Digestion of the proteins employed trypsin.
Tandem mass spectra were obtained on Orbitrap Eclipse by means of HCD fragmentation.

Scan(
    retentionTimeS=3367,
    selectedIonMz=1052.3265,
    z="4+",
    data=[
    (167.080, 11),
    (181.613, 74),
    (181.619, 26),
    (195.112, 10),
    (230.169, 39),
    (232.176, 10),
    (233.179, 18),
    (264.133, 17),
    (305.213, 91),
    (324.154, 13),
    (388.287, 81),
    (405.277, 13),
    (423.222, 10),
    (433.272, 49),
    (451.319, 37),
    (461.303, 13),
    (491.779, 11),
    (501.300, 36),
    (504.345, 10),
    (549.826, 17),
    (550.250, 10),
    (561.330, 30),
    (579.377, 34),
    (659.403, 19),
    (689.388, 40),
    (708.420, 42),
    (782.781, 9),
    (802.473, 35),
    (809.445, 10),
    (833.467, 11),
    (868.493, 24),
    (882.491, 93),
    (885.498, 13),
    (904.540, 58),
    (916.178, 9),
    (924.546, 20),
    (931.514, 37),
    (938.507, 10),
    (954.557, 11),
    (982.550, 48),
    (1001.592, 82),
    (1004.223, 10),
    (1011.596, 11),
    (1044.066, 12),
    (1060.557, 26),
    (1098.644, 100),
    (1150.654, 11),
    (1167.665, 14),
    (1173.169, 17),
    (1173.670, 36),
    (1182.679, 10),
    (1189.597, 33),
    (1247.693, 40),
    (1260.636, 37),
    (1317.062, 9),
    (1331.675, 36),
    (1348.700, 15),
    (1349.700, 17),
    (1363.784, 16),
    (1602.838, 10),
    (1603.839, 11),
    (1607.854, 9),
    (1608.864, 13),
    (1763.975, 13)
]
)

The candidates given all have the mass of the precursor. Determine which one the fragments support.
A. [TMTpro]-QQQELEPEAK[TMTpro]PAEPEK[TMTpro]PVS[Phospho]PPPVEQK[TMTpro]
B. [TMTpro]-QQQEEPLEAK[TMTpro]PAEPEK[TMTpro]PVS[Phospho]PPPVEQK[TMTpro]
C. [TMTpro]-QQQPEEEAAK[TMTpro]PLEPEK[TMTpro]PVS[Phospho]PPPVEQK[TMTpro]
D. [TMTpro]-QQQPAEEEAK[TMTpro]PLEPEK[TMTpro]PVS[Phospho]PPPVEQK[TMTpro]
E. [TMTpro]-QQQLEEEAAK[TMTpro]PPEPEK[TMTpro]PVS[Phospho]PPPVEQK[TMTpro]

E, namely [TMTpro]-QQQLEEEAAK[TMTpro]PPEPEK[TMTpro]PVS[Phospho]PPPVEQK[TMTpro].

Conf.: 0.99
Explained peaks:
195.112 → PP internal
305.213 → cleaved tag
324.154 → PPE internal
405.277 → a1
423.222 → PPVE internal
433.272 → b1
451.319 → y1
501.300 → y6++
504.345 → AK[TMTpro] internal
549.826 → y7++
550.250 → PPEPE internal
561.330 → b2
579.377 → y2
659.403 → PEK[TMTpro] internal
689.388 → b3
708.420 → y3
802.473 → b4
882.491 → b10++
885.498 → PEPEK[TMTpro] internal
904.540 → y5
931.514 → b5
982.550 → PPEPEK[TMTpro] internal
1001.592 → y6
1011.596 → y13-H3PO4++
1044.066 → b13++
1060.557 → b6
1098.644 → y7
1167.665 → y8-H3PO4
1173.169 → y16-H3PO4++
1173.670 → y16-H3PO4++ 13C
1189.597 → b7
1260.636 → b8
1331.675 → b9
1363.784 → y10-H3PO4
1763.975 → b10